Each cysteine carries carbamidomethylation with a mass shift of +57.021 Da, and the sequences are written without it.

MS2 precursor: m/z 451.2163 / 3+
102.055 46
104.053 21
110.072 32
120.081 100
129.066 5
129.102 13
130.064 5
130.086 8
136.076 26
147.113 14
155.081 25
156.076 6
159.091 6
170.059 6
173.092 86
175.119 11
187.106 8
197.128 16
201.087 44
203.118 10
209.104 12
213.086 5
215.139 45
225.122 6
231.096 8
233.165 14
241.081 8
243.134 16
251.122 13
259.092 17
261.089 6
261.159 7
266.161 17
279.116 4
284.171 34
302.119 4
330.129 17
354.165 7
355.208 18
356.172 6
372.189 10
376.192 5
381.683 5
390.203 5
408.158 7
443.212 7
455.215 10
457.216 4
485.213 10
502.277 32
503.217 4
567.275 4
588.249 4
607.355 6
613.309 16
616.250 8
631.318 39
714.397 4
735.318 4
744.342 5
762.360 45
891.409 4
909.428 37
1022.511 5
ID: AEELFMEFAHK
P(correct): 99%
Mods: none
Elemental formula: C62H90N14O18S
Monoisotopic mass: 1350.6278 Da
Precursor error: -0.6 ppm
Share of listed intensity explained: 83%
Backbone bonds with an ion: 9 of 10
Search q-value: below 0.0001
Protein match: Spectrin alpha chain, erythrocytic 1 (Spta1, P08032)
Location: 2037-2047
Species: Mus musculus
Ions assigned:
102.055 46 imm(E)
104.053 21 imm(M)
110.072 32 imm(H)
120.081 100 imm(F)
129.066 5 unassigned
129.102 13 y1-H2O+
130.064 5 unassigned
130.086 8 y1-NH3+
136.076 26 unassigned
147.113 14 y1+
155.081 25 unassigned
156.076 6 unassigned
159.091 6 unassigned
170.059 6 unassigned
173.092 86 a2+
175.119 11 unassigned
187.106 8 unassigned
197.128 16 unassigned
201.087 44 b2+
203.118 10 unassigned
209.104 12 internal AH
213.086 5 unassigned
215.139 45 internal EL-CO
225.122 6 internal EL-H2O
231.096 8 internal EE-CO
233.165 14 internal LF-CO
241.081 8 internal EE-H2O
243.134 16 internal EL
251.122 13 internal FM-CO
259.092 17 internal EE
261.089 6 internal ME
261.159 7 internal LF
266.161 17 y2-H2O+
279.116 4 internal FM
284.171 34 y2+
302.119 4 unassigned
330.129 17 b3+
354.165 7 unassigned
355.208 18 y3+
356.172 6 internal FAH
372.189 10 internal ELF-H2O
376.192 5 unassigned
381.683 5 y6++
390.203 5 internal ELF
408.158 7 internal FME
443.212 7 b4+
455.215 10 y7++
457.216 4 unassigned
485.213 10 internal EFAH
502.277 32 y4+
503.217 4 unassigned
567.275 4 y9-H2O++
588.249 4 unassigned
607.355 6 unassigned
613.309 16 y5-H2O+
616.250 8 unassigned
631.318 39 y5+
714.397 4 unassigned
735.318 4 unassigned
744.342 5 y6-H2O+
762.360 45 y6+
891.409 4 y7-H2O+
909.428 37 y7+
1022.511 5 y8+

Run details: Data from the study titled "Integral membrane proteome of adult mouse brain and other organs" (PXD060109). The sample was prepared from Mus musculus. Enzyme: trypsin.